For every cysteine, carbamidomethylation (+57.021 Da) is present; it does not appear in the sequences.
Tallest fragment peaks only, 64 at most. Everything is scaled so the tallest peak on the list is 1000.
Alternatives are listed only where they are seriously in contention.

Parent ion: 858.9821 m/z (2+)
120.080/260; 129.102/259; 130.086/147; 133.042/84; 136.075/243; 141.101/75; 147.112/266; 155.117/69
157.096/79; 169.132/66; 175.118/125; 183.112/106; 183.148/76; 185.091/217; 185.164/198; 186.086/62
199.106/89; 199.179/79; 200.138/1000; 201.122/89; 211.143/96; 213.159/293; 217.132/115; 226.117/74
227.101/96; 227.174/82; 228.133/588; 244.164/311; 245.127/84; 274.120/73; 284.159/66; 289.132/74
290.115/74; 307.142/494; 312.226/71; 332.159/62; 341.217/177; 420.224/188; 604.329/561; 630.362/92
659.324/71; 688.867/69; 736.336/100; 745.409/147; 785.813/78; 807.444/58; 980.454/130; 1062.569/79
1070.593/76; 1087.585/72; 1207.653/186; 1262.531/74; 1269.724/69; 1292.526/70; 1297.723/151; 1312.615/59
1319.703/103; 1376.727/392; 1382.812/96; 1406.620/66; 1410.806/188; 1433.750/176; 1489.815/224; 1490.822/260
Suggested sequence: NILGGTVFREPILCK [45%] / NILGGTVFREPIICK [45%]
Observed mass: 1715.950 Da
Annotated peaks under the best match:
- y1, 147.11
- y2, 307.14
- y3, 420.22
- y5, 630.36
- y8, 1062.57
- y11, 1319.70
- y12, 1376.73
- y12^2, 688.87
- y13, 1489.82
- y13^2, 745.41
- b2, 228.13
- b3, 341.22
- b10, 1087.59
- b12, 1297.72
- b13, 1410.81
- y1-18, 129.10
- y1-17, 130.09
- y2-18, 289.13
- y2-17, 290.12
- a2, 200.14
- a12, 1269.72
- a13, 1382.81
- internal-TV-18, 183.11
- internal-PI-28, 183.15
- internal-EP-28, 199.11
- internal-IL-28, 199.18
- internal-TV, 201.12
- internal-PI, 211.14
- internal-EP, 227.10
- internal-IL, 227.17
- internal-LC, 274.12
- immonium F, 120.08
- immonium C(cam), 133.04
- y13+i, 1490.82

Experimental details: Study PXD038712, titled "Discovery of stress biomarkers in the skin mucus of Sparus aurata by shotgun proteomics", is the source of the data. Source organism: Sparus aurata. Sample conditions: material: skin mucus; treatment: hypoxia. The protein sample was treated with trypsin for digestion. The spectra were recorded on Q Exactive.